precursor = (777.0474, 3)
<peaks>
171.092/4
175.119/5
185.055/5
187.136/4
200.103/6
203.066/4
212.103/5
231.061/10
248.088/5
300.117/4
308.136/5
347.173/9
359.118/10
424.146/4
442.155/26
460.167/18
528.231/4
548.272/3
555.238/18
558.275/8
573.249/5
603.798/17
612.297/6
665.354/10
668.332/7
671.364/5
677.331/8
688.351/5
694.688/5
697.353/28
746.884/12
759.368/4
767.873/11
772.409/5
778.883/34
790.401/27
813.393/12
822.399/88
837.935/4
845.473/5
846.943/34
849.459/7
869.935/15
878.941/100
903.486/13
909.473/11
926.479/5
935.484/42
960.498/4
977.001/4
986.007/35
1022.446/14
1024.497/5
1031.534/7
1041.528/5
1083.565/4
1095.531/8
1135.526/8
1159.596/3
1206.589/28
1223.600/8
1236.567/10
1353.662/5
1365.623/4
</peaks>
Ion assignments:
  175.119 y1 +R
  558.275 y4 +HM(+15.99)V
  671.364 y5 +I
  772.409 y6 +T
  909.473 y7 +H
  1024.497 y8 +D
  1095.531 y9 +A
  548.272 y9++
  1223.600 y10 +Q
  612.297 y10++
  697.353 y12++ +GL
  778.883 y13++ +Y
  822.399 y14++ +S
  878.941 y15++ +L
  935.484 y16++ +L
  986.007 y17++ +T
  231.061 b2 +DD
  359.118 b3 +Q
  460.167 b4 +T
  573.249 b5 +L
  845.473 y7-CH4SO
  960.498 y8-CH4SO
  1031.534 y9-CH4SO
  1159.596 y10-CH4SO
  665.354 y12-CH4SO++
  688.351 y12-H2O++
  746.884 y13-CH4SO++
  790.401 y14-CH4SO++
  813.393 y14-H2O++
  846.943 y15-CH4SO++
  869.935 y15-H2O++
  903.486 y16-CH4SO++
  926.479 y16-H2O++
  977.001 y17-H2O++
  1041.528 y18-NH3++
  442.155 b4-H2O
  555.238 b5-H2O
  203.066 a2
  200.103 int QA
Sequences that fit:
#1 DDQTLLSYGLQADHTIHM(+15.99)VR - almost certain, 99%
PTMs: oxidation on M18
Elemental formula: C99H157N29O34S
Theoretical neutral mass: 2328.1168 Da
Cleavages seen: 15 of 19
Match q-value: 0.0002
Neutral mass: 2328.120 Da
Order taken from the database: G9-L10, H17-V19

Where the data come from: The material is from Arabidopsis thaliana. Affinity purification coupled to mass spectrometry in Arabidopsis cell suspension cultures was used to define the composition of the outer kinetochore KMN complex in plants. DSN1, CSM1 (N- and C-terminal GSrhino fusions) and KNL1 (N-terminal fusion) served as baits, each purified in triplicate. Interactors were filtered against a large control AP-MS dataset of non-related baits. Conditions of this sample: material: cell suspension culture; extract: GSrhino affinity purification, on-bead digest. The protease here was trypsin. Data acquired on Q Exactive.